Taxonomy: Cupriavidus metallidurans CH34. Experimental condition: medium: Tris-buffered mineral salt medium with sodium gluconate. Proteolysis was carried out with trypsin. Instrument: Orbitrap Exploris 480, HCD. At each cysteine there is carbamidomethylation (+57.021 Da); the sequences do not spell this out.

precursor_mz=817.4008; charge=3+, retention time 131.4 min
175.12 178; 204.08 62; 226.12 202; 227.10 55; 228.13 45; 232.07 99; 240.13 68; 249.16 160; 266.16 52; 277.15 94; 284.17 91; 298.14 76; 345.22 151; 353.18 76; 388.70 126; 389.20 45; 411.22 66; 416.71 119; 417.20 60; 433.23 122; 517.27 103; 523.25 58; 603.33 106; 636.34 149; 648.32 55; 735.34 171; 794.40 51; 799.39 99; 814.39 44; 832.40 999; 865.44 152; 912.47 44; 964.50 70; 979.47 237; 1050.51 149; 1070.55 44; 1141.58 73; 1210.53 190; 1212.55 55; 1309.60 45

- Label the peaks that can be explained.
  {"y(1) +R": 175.12, "y(3) +AV": 345.22, "y(5) +GD": 517.27, "y(6) +M": 648.32, "y(7) +S": 735.34, "y(8) +P": 832.40, "y(8)++": 416.71, "y(9) +F": 979.47, "y(10) +A": 1050.51, "y(11) +C": 1210.53, "y(12) +V": 1309.60, "b(2) +LY": 277.15, "b(7)": 799.39, "b(8) +I": 912.47, "b(10) +SA": 1070.55, "b(11) +A": 1141.58, "y(8)-H2O": 814.39, "a(2)": 249.16, "internal CA-CO": 204.08, "internal PQ": 226.12, "internal PE": 227.10, "internal CA": 232.07, "internal PEA": 298.14, "internal PEAI": 411.22, "internal PQPEA": 523.25}

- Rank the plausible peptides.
  LYPQPEAISAAVCAFPSMGDAVR (prob. 0.99)

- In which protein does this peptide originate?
  D-lactate dehydrogenase (cytochrome) (dld, Q1LJ79), residues 246 to 268.

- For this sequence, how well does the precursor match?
  The calculated m/z equals 817.3996; accordingly, the error equals +1.5 ppm.

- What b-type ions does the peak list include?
  b2, b7, b8, b10 and b11.

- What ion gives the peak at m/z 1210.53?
  m/z 1210.53 is y(11): the last 11 residues (CAFPSMGDAVR), charge 1+.